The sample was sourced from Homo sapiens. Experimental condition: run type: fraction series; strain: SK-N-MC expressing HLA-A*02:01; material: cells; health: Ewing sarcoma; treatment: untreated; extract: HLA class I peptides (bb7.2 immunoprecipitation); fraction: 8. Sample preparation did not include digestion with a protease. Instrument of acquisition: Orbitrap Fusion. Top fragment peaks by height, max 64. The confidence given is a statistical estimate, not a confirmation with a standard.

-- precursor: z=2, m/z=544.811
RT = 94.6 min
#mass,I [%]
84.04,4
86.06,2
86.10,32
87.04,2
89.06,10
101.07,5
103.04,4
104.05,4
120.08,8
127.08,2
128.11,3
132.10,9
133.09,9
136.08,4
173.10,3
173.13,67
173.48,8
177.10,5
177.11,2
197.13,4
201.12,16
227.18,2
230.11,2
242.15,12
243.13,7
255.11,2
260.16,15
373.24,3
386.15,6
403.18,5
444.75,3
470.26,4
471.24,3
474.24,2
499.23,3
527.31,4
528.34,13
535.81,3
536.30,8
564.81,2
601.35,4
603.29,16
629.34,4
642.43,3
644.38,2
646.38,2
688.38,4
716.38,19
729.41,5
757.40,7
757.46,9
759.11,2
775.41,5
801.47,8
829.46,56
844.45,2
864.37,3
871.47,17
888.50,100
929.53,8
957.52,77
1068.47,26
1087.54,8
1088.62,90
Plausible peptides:
1. SIMDRILQI: secure
Molecular formula: C47H85N13O14S; Calculated mass: 1087.6060 Da; Matched intensity: 77%; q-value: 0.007; Neutral mass: 1087.607 Da
Fragment annotation: y7 (888.50); parent (1088.62); b8 (957.52); a2 (173.13); b7 (829.46); immonium L/I (86.10); b6 (716.38); y7-NH3 (871.47); b2 (201.12); b5 (603.29); y2 (260.16); y2-H2O (242.15); y1 (132.10); y6 (757.46); a8 (929.53); a7 (801.47); y2-NH3 (243.13); MDR internal (403.18); immonium Q (101.07); b8-H2O++ (470.26); immonium M (104.05); immonium Q-NH3 (84.04); a6 (688.38); parent-H2O++ (535.81); y5 (642.43); y7++ (444.75); y3 (373.24); IL internal (227.18)